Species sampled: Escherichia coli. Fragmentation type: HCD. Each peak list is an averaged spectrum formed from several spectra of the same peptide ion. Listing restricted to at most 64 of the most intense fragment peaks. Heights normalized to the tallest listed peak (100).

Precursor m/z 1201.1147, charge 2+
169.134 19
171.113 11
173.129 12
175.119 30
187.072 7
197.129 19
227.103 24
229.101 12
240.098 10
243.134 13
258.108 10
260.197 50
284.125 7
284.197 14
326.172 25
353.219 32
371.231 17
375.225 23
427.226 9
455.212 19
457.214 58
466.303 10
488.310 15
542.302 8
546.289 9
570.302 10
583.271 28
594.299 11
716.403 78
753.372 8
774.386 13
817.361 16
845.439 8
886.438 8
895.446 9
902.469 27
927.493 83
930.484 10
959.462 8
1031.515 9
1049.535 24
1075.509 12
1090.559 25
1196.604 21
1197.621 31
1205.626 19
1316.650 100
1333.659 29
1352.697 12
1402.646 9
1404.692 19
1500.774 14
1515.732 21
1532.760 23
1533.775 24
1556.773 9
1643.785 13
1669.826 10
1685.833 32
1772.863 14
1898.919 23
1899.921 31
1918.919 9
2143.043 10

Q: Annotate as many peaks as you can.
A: y2 = 260.197, y3 = 375.225, y4 = 488.310, y6 = 716.403, y7 = 845.439, y8 = 902.469, y9 = 1049.535, y10 = 1196.604, y11 = 1333.659, y12 = 1404.692, y14 = 1532.760, y17 2+ = 959.462, b2 = 171.113, b3 = 284.197, b4 = 371.231, b12 = 1205.626, b13 = 1352.697, b15 = 1556.773, b16 = 1685.833, y9-H2O = 1031.515, y14-NH3 = 1515.732, y15-NH3 = 1643.785, y16-NH3 2+ = 886.438, y17-H2O = 1899.921, b4-H2O = 353.219, b5-H2O = 466.303, internal GE = 187.072, internal EP = 227.103, internal PM = 229.101, internal EQ-H2O = 240.098, internal LE = 243.134, internal EQ = 258.108, internal GEP = 284.125, internal PMLD = 457.214, internal PMLDI = 570.302, y10 13C = 1197.621, y14 13C = 1533.775

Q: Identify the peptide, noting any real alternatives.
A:
#1 GLLSLEQQGAAHFFGEPMLDIK	0.99

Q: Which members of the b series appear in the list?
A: b2, b3, b4, b12, b13, b15 and b16.